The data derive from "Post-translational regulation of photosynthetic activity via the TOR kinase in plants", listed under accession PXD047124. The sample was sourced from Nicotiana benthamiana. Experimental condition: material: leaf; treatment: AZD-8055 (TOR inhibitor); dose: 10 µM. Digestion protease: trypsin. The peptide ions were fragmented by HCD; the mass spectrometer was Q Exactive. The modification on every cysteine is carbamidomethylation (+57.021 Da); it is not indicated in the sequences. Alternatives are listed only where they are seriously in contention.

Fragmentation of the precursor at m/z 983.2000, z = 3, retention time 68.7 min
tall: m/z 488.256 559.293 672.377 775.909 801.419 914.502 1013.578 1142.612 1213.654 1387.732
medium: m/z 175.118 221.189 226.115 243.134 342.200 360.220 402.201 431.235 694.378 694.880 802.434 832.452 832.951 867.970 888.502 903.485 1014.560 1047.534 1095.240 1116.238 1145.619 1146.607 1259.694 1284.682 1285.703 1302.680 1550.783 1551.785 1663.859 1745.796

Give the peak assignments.
y1+ (175.118) | y4+ (431.235) | y5+ (488.256) | y6+ (559.293) | y7+ (672.377) | y8+ (801.419) | y9+ (914.502) | y10+ (1013.578) | y11+ (1142.612) | y12+ (1213.654) | y13+ (1284.682) | b5+ (402.201) | b12+ (1145.619) | b14+ (1387.732) | int. LE (243.134) | int. VLE (342.200)

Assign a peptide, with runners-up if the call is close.
LGSGSPIYLSAVLEYLAAEVLELAGNAAR 99%

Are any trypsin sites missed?
Missed sites: 0.